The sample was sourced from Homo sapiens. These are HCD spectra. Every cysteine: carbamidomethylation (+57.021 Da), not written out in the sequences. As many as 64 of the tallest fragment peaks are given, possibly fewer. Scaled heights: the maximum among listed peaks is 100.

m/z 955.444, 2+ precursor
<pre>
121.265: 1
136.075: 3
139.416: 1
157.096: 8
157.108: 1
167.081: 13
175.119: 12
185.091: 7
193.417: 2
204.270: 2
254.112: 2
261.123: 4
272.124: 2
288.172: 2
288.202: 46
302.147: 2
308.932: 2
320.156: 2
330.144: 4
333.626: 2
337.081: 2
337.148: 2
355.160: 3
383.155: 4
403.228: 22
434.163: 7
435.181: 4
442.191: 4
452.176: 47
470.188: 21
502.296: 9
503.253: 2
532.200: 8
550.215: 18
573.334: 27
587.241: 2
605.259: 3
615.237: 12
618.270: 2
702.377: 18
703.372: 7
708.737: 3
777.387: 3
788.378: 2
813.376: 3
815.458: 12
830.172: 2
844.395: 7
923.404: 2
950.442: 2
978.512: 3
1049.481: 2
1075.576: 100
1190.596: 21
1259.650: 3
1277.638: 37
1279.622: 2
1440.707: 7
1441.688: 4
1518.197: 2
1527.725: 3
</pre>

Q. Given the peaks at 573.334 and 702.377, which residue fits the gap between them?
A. Here the gap is 129.043, a match for glutamate (E) with its residue mass of 129.043.

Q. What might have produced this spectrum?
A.
- [Gln->pyro-Glu]-QSSPSYSDPYLEAVDIR: 0.99

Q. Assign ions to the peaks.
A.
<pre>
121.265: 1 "?"
136.075: 3 "Imm-Y"
139.416: 1 "?"
157.096: 8 "int(SP-CO)"
157.108: 1 "y(1)-H2O"
167.081: 13 "int(SP-H2O)"
175.119: 12 "y(1)"
185.091: 7 "int(SP)"
193.417: 2 "?"
204.270: 2 "?"
254.112: 2 "int(SSP-H2O)"
261.123: 4 "int(PY)"
272.124: 2 "int(SSP)"
288.172: 2 "?"
288.202: 46 "y(2)"
302.147: 2 "?"
308.932: 2 "?"
320.156: 2 "?"
330.144: 4 "?"
333.626: 2 "?"
337.081: 2 "?"
337.148: 2 "?"
355.160: 3 "a(4)"
383.155: 4 "b(4)"
403.228: 22 "y(3)"
434.163: 7 "?"
435.181: 4 "?"
442.191: 4 "a(5)"
452.176: 47 "b(5)-H2O"
470.188: 21 "b(5)"
502.296: 9 "y(4)"
503.253: 2 "?"
532.200: 8 "?"
550.215: 18 "int(PSYSD)"
573.334: 27 "y(5)"
587.241: 2 "?"
605.259: 3 "?"
615.237: 12 "b(6)-H2O"
618.270: 2 "?"
702.377: 18 "y(6)"
703.372: 7 "?"
708.737: 3 "?"
777.387: 3 "?"
788.378: 2 "?"
813.376: 3 "?"
815.458: 12 "y(7)"
830.172: 2 "?"
844.395: 7 "?"
923.404: 2 "?"
950.442: 2 "?"
978.512: 3 "?"
1049.481: 2 "?"
1075.576: 100 "y(9)"
1190.596: 21 "y(10)"
1259.650: 3 "?"
1277.638: 37 "y(11)"
1279.622: 2 "?"
1440.707: 7 "y(12)"
1441.688: 4 "?"
1518.197: 2 "?"
1527.725: 3 "y(13)"
</pre>

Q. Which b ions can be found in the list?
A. b4 and b5.

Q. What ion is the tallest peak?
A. The peak at m/z 1075.576 is assigned to y(9), which represents the last 9 residues (PYLEAVDIR), charge 1+.

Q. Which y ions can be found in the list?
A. y1, y2, y3, y4, y5, y6, y7, y9, y10, y11, y12 and y13.

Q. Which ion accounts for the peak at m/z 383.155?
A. The peak at m/z 383.155 comes from b(4), that is, the first 4 residues (QSSP), charge 1+.